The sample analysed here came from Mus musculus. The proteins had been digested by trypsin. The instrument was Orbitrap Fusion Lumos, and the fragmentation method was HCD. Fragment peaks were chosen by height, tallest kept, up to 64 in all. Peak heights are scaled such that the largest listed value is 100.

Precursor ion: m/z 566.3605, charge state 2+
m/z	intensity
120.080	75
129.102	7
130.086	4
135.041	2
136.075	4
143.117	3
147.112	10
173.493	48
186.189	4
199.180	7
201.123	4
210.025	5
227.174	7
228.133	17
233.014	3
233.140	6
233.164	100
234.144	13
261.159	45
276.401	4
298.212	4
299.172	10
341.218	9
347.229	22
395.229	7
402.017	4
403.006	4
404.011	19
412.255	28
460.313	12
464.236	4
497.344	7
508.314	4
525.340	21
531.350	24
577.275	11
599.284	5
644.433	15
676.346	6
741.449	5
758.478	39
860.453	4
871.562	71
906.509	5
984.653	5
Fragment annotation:
  120.080 immonium F
  129.102 y1-H2O
  130.086 y1-NH3
  147.112 y1
  199.180 internal LL-CO
  201.123 internal IS
  227.174 internal LL
  228.133 internal LN
  233.164 a2
  234.144 y2
  261.159 b2
  298.212 internal LAI
  299.172 internal NLA
  341.218 internal LLN
  347.229 y3
  412.255 internal LNLA
  460.313 y4
  531.350 y5
  644.433 y6
  741.449 y7-NH3
  758.478 y7
  871.562 y8
  984.653 y9
Hits:
1. FLLNLAIISK, 0.99
Modifications: none | Error: +0.1 ppm | Intensity explained: 75% | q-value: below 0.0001 | Protein match: Long-chain-fatty-acid--CoA ligase 5 (Acsl5, Q8JZR0) | Protein's organism: Mus musculus | Precursor neutral mass: 1130.706 Da | Residues the ladder does not order: none